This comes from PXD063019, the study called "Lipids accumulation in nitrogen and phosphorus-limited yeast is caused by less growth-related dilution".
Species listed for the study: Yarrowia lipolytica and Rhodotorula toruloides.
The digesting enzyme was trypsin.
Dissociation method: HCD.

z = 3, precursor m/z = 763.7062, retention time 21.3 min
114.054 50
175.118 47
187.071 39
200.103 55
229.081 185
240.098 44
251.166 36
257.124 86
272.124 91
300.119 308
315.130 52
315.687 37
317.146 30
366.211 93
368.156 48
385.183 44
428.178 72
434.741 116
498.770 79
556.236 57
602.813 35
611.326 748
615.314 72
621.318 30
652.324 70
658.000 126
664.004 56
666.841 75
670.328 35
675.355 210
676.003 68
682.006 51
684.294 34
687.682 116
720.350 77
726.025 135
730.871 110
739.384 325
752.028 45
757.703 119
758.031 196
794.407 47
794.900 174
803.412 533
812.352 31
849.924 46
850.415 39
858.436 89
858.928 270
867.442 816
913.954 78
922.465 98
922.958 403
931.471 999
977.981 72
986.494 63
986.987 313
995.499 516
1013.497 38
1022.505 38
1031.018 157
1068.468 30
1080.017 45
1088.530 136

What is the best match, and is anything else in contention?
(+42.01)-ADAQQQQQQPQQHTELGRR (firm)

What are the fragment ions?
y15(2+) = 931.471, y14(2+) = 867.442, y10(2+) = 611.326, y13(2+) = 803.412, y16(2+) = 995.499, y15-NH3(2+) = 922.958, y12(2+) = 739.384, y16-NH3(2+) = 986.987, b3 = 300.119, y14-NH3(2+) = 858.928, y11(2+) = 675.355, prec-NH3(3+) = 758.031, b2 = 229.081, y13-NH3(2+) = 794.900, y17(2+) = 1031.018, y18(2+) = 1088.530, y18(3+) = 726.025, prec-H2O(3+) = 757.703, y7(2+) = 434.741, y17(3+) = 687.682, y12-NH3(2+) = 730.871, y15-H2O(2+) = 922.465, y6(2+) = 366.211, a3 = 272.124, y14-H2O(2+) = 858.436, int(QQ) = 257.124, y8(2+) = 498.770, y11-NH3(2+) = 666.841, b4 = 428.178, y16-H2O(2+) = 986.494, b5 = 556.236, y16(3+) = 664.004, int(AQ) = 200.103, int(DAQ) = 315.130, b1 = 114.054, int(HTE) = 368.156, y1 = 175.118, y13-H2O(2+) = 794.407, y18-NH3(2+) = 1080.017, int(QQQ) = 385.183, int(DA) = 187.071, y17-NH3(2+) = 1022.505, y5(2+) = 315.687, y4(2+) = 251.166, y10-NH3(2+) = 602.813, b6 = 684.294, b7 = 812.352, b9 = 1068.468